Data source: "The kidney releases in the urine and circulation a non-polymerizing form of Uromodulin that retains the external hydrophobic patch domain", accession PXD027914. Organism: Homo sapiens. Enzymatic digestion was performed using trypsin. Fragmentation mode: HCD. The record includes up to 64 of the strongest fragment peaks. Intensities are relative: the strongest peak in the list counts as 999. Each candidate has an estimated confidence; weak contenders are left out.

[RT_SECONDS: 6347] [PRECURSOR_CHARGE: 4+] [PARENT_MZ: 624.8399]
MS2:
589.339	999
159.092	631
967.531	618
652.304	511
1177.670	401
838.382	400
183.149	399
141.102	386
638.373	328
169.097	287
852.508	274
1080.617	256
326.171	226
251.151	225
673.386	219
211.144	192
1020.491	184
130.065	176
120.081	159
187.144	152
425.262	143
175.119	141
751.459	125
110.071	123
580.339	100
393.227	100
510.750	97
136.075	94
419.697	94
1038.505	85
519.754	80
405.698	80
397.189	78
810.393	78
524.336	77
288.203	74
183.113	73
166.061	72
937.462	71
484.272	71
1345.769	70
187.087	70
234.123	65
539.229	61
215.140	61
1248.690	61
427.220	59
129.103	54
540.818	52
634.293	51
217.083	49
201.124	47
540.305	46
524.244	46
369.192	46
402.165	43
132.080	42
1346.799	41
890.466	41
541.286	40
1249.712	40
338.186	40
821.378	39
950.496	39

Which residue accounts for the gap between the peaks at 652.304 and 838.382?
Observed difference: 186.078. Matching residue: tryptophan (W). Residue mass: 186.079.

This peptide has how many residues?
Its length is 22 residues.

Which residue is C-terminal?
R, that is, arginine.

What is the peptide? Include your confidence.
IHSEGQWVTLPAPLDTINVHLR
Assignment confidence: almost certain, 99%
Runners-up: none found

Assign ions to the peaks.
y1 +R: 175.119
y2 +L: 288.203
y3 +H: 425.262
y4 +V: 524.336
y5 +N: 638.373
y6 +I: 751.459
y7 +T: 852.508
y8 +D: 967.531
y8(2+): 484.272
y9 +L: 1080.617
y9(2+): 540.818
y10 +P: 1177.670
y10(2+): 589.339
y10(3+): 393.227
y11 +A: 1248.690
y12 +P: 1345.769
y12(2+): 673.386
b2 +IH: 251.151
b3 +S: 338.186
b5 +EG: 524.244
b6 +Q: 652.304
b7 +W: 838.382
b7(2+): 419.697
b8 +V: 937.462
b9 +T: 1038.505
b9(2+): 519.754
y8-NH3: 950.496
y10-H2O(2+): 580.339
b6-H2O: 634.293
b9-H2O: 1020.491
b9-H2O(2+): 510.750
a7: 810.393
int. PA-CO: 141.102
int. PA: 169.097
int. VT-H2O: 183.113
int. LP-CO: 183.149
int. TL-CO: 187.144
int. VT: 201.124
int. LP: 211.144
int. TL: 215.140
int. SE: 217.083
int. PLD: 326.171
int. SEGQ: 402.165
int. PLDT: 427.220
int. PLDTI: 540.305
immonium H: 110.071
immonium W: 159.092